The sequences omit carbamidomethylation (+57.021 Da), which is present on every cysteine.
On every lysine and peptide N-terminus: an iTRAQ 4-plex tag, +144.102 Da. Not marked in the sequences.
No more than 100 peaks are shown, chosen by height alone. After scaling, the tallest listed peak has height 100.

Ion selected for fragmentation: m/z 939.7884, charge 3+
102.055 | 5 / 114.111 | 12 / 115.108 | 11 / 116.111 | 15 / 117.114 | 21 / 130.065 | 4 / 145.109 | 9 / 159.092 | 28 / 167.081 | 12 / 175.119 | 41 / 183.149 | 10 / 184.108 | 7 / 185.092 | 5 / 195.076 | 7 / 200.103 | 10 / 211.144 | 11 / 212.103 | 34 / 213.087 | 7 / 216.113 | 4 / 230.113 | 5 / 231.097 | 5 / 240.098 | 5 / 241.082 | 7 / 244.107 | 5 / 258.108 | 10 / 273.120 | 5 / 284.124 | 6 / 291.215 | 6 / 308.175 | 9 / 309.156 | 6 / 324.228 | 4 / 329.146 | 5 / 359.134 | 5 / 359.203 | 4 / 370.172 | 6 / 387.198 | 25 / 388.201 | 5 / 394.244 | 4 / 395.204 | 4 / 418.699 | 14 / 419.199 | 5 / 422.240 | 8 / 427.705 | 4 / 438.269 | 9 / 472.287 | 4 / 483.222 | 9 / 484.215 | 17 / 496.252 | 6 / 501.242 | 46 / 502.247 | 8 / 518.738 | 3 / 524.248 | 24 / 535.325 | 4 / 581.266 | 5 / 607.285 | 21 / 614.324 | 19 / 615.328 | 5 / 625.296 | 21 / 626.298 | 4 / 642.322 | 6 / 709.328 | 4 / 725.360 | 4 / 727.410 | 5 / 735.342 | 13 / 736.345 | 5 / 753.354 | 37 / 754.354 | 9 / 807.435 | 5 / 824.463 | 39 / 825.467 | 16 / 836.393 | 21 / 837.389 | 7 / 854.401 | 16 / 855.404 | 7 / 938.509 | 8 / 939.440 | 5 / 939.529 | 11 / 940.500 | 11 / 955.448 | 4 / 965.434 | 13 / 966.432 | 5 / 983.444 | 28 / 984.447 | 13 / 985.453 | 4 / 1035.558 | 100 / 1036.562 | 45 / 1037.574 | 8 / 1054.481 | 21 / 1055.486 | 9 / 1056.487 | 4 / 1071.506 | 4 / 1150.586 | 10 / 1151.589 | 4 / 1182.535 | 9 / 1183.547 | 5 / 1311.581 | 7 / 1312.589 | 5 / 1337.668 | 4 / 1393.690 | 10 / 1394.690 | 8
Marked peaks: 175.119 y1 | 387.198 y3 | 501.242 y4 | 614.324 y5 | 727.410 y6 | 824.463 y7 | 1035.558 y9 | 1150.586 y10 | 1393.690 y12 | 308.175 b1 | 395.204 b2 | 524.248 b3 | 625.296 b4 | 753.354 b5 | 854.401 b6 | 983.444 b7 | 1054.481 b8 | 1182.535 b9 | 1311.581 b10 | 273.120 y2-NH3 | 370.172 y3-NH3 | 484.215 y4-NH3 | 807.435 y7-NH3 | 607.285 b4-H2O | 735.342 b5-H2O | 836.393 b6-H2O | 965.434 b7-H2O | 496.252 a3 | 725.360 a5 | 955.448 a7 | 183.149 int. PL-CO | 184.108 int. PN-CO | 185.092 int. DP-CO | 200.103 int. AQ | 211.144 int. PL | 212.103 int. PN | 213.087 int. DP | 216.113 int. GW-CO | 230.113 int. TQ | 231.097 int. ET | 240.098 int. QE-H2O | 244.107 int. GW | 258.108 int. QE | 309.156 int. PNP | 324.228 int. PLI | 329.146 int. EAQ | 359.134 int. GWD | 422.240 int. PNPL | 438.269 int. NPLI | 535.325 int. PNPLI | 102.055 Imm-E | 159.092 Imm-W | 145.109 whole tag | 114.111 tag reporter | 115.108 tag reporter | 116.111 tag reporter | 117.114 tag reporter | 388.201 y3 M+1 | 502.247 y4 M+1 | 615.328 y5 M+1 | 626.298 b4 M+1 | 736.345 b5-H2O M+1 | 754.354 b5 M+1 | 825.467 y7 M+1 | 837.389 b6-H2O M+1 | 855.404 b6 M+1 | 966.432 b7-H2O M+1 | 984.447 b7 M+1 | 985.453 b7 M+2 | 1036.562 y9 M+1 | 1037.574 y9 M+2 | 1055.486 b8 M+1 | 1056.487 b8 M+2 | 1151.589 y10 M+1 | 1183.547 b9 M+1 | 1312.589 b10 M+1 | 1394.690 y12 M+1
Potential peptides:
1. YSETQTEAQEIGWDPNPLINPDR, 99%
Formula: C120[13C]3H185N32[15N]O43; Intensity explained: 87%; Cleavages seen: 19 of 22; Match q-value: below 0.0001; Protein match: Cilia- and flagella-associated protein 144 (Cfap144, Q5NC57); Location: 82-104

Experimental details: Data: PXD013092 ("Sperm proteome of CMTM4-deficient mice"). The sample was obtained from Mus musculus. Sample conditions: material: sperm; itraq mix: Cmtm4 knockout and wild type. Protein digestion was performed with trypsin. MS used: Q Exactive.